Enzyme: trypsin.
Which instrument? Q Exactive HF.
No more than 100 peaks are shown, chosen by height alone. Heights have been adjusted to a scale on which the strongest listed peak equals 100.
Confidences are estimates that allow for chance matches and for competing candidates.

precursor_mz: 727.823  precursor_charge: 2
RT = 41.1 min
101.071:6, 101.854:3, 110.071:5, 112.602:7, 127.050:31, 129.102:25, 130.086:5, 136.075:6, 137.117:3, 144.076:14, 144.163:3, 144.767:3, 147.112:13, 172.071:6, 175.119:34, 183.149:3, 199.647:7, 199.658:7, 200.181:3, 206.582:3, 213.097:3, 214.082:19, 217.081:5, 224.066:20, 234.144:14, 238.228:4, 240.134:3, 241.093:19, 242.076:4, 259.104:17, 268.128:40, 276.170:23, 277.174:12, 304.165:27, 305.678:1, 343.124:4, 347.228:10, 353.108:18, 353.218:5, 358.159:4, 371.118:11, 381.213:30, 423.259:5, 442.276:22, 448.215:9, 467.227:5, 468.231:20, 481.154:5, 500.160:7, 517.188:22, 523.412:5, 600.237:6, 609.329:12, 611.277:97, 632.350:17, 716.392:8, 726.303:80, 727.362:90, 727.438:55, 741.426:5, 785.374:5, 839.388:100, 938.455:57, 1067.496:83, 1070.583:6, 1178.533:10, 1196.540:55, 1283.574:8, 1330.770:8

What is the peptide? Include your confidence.
[Carbamidomethyl]-NSEEVIDYTGDR
Estimated probability: 85%
Alternative assignments: other - 15%

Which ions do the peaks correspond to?
136.075 [immonium Y]; 144.076 [a1]; 172.071 [b1]; 175.119 [y1]; 217.081 [int SE]; 241.093 [b2-18]; 242.076 [b2-17]; 259.104 [b2]; 358.159 [int EEV]; 371.118 [b3-17]; 448.215 [y4]; 500.160 [b4-17]; 517.188 [b4]; 611.277 [y5]; 839.388 [y7]; 938.455 [y8]; 1067.496 [y9]; 1178.533 [y10-18]; 1196.540 [y10]; 1283.574 [y11]

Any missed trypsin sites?
No site was missed.

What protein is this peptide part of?
Protein disulfide-isomerase (G4LYC3), residues 442 to 453 (shared; other genes: 1).

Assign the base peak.
It is y7 at m/z 839.388: the last 7 residues (IDYTGDR), charge 1+.

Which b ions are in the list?
b1, b2 and b4.